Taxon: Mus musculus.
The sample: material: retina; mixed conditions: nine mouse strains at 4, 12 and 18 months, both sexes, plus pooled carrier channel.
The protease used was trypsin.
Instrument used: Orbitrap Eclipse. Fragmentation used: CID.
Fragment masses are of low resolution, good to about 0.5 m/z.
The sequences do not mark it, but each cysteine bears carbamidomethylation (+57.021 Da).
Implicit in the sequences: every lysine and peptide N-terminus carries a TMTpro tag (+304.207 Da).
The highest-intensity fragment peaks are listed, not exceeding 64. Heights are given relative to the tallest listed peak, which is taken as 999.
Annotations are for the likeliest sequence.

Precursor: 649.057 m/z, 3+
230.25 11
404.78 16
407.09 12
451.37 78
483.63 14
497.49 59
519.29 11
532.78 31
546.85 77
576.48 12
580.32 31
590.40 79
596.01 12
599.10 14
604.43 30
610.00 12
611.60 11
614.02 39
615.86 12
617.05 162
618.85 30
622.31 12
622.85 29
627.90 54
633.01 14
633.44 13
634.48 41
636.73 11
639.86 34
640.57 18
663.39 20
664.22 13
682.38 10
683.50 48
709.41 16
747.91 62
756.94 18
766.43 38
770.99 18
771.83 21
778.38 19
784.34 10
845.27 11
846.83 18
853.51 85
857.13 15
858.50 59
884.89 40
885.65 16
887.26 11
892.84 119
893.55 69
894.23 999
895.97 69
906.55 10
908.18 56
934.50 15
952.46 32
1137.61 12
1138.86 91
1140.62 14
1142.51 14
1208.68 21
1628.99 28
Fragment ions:
- 451.37: y(1) +K
- 580.32: y(2) +E
- 766.43: y(4) +GE
- 853.51: y(5) +S
- 952.46: y(6) +V
- 1137.61: y(9) +GGA
- 1208.68: y(10) +A
- 497.49: b(5)^2
- 546.85: b(6)^2 +V
- 590.40: b(7)^2 +S
- 618.85: b(8)^2 +G
- 683.50: b(9)^2 +E
- 747.91: b(10)^2 +E
Best candidate: KAGGAVSGEEK
Est. probability: 99%
Other candidates: none close
Protein match: Acylamino-acid-releasing enzyme (Apeh, Q8R146); Protein positions: 108-118; Species: Mus musculus